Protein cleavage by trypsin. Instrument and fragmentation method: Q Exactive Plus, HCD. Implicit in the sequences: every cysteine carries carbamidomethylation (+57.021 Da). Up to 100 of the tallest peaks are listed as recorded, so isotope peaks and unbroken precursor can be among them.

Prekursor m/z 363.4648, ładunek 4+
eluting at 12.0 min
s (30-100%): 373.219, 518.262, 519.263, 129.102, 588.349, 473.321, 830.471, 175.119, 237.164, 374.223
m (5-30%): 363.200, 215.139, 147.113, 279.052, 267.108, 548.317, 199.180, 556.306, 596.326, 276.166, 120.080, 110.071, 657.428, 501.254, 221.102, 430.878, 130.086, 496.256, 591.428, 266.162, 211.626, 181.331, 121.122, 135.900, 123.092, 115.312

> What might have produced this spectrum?
LLEHKEIDGRLK (confidence 99%)

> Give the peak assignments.
imm H 110.07; y(1)-H2O 129.10; y(1)-NH3 130.09; y(1) 147.11; a(2) 199.18; y(4) 2+ 237.16; y(4) 473.32; y(9) 2+ 548.32; y(5) 588.35; b(10) 2+ 596.33; y(7) 830.47